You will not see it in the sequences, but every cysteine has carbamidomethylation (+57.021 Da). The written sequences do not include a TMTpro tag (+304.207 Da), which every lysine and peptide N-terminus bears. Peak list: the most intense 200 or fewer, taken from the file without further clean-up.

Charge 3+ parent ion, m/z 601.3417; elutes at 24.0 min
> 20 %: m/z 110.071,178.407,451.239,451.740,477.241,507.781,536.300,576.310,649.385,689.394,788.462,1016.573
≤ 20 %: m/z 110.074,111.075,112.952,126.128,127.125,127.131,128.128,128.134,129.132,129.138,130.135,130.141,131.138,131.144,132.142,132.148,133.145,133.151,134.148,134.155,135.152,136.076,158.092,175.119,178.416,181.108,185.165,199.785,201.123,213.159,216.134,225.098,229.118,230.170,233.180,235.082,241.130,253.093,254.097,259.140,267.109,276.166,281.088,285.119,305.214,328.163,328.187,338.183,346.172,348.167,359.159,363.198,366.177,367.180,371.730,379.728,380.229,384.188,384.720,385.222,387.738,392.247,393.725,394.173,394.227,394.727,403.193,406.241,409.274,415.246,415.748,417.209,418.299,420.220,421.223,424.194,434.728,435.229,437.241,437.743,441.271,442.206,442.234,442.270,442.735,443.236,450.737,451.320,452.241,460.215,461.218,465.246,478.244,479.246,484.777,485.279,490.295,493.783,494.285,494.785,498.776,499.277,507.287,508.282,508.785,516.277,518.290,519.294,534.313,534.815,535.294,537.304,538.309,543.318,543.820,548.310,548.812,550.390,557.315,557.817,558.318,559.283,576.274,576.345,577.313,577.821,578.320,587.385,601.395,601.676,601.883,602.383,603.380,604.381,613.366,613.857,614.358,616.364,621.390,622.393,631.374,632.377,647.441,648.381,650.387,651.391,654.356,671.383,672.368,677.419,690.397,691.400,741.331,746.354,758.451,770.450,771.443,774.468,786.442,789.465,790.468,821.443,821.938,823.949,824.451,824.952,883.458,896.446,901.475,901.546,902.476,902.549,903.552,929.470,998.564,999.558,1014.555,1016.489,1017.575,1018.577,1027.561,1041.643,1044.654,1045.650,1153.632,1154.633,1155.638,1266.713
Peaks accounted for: nothing assigned
Putative peptide: no peptide assigned

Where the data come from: Organism: Homo sapiens. The protease used was trypsin. Spectra were recorded on Orbitrap Fusion Lumos using HCD fragmentation.